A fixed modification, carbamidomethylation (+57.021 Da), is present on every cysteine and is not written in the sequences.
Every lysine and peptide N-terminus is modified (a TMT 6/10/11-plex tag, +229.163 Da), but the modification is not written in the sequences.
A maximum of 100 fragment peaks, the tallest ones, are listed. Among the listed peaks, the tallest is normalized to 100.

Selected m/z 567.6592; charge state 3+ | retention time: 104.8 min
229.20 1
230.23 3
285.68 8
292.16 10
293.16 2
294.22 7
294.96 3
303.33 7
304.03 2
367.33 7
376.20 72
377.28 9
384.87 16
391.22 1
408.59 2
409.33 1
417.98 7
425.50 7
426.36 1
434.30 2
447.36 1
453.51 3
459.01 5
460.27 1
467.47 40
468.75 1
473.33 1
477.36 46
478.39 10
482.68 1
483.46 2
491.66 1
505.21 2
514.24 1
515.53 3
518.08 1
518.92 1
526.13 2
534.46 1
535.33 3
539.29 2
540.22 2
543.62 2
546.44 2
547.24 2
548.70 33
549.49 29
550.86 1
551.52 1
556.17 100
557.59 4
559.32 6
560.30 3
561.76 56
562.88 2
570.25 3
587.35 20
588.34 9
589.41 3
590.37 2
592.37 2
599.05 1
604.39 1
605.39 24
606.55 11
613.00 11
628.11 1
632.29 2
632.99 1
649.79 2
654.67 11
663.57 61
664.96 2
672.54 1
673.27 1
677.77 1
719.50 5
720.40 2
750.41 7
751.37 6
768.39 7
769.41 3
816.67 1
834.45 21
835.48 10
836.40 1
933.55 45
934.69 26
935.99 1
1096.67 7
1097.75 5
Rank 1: FQTLDVYQTK
Conf.: confident, 99%
Alternative assignments: none
Formula: C73[13C]8H127N15[15N]2O22
Calculated mass: 1699.9551 Da
Precursor error: +0.4 ppm
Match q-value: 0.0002
Taxon: Paratrimastix pyriformis
Fragment annotation: y1 376.20, b9(2+) 663.57, precursor-H2O(3+) 561.76, y2 477.36, b6 933.55, b6(2+) 467.47, b7(2+) or y7(2+) 548.70, b6 M+1 934.69, y3 605.39, b5 834.45, y3-H2O 587.35, y4(2+) 384.87, b8(2+) 613.00, y3 M+1 606.55, b9-H2O(2+) or y9-NH3(2+) 654.67, b5 M+1 835.48, y2 M+1 478.39, y3(2+) 303.33, b7 1096.67, b5(2+) 417.98, y4-H2O 750.41, y4 768.39, b7 M+1 1097.75, b4 719.50, y4 M+1 769.41, b4 M+1 720.40

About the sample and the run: Organism: Paratrimastix pyriformis. Conditions of this sample: material: cells; tmt channels: differential centrifugation subcellular fractions (LOPIT). The protein sample was treated with trypsin for digestion. Which instrument and fragmentation? Orbitrap Fusion and CID. Fragment tolerance: 0.5 m/z.